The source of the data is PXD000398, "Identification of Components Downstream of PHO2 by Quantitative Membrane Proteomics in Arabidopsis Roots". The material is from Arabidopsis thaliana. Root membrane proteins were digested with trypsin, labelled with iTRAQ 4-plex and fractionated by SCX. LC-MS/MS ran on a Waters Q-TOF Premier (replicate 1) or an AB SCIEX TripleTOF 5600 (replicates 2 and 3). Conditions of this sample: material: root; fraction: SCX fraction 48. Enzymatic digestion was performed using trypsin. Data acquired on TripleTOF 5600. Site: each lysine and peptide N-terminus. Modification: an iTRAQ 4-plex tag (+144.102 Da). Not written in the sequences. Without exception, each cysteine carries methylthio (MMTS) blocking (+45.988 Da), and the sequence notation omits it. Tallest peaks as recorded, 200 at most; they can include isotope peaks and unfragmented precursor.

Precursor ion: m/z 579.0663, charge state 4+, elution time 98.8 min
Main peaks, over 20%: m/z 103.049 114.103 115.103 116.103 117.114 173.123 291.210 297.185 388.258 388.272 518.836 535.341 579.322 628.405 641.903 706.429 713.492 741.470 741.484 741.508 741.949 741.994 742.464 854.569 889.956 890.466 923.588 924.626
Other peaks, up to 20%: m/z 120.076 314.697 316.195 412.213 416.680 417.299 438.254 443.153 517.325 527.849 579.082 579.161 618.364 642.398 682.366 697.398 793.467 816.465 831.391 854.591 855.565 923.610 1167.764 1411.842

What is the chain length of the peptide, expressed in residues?
Peptide length = 17 residues.

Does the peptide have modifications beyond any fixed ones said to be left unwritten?
Yes, as follows: oxidation on M14.

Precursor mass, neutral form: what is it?
The expression (m/z − 1.00728) × 4 evaluates to 2312.236 Da.

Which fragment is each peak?
291.210 [y1]; 388.272 [y2]; 535.341 [y3]; 682.366 [y4]; 417.299 [b1]; 628.405 [b4]; 741.484 [b5]; 854.569 [b6]; 527.849 [b8 2+]; 1167.764 [b9]; 641.903 [b10 2+]; 1411.842 [b11]; 706.429 [b11 2+]; 741.949 [b12 2+]; 889.956 [b14 2+]; 517.325 [y3-H2O]; 923.588 [b7-H2O]; 518.836 [b8-H2O 2+]; 713.492 [a5]; 114.103 [tag reporter]; 115.103 [tag reporter]; 116.103 [tag reporter]; 117.114 [tag reporter]; 855.565 [b6 M+1]

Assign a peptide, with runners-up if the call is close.
KPGGIISLLDEACM[Oxidation]FPK - near certain, 99%

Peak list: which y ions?
y1, y2, y3 and y4.

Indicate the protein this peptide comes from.
Myosin-5 (XI-1, Q39160), residues 496 to 512; it is shared, with other genes numbering 3.

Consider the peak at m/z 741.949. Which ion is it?
m/z 741.949, ion b12 2+, the first 12 residues (KPGGIISLLDEA), charge 2+.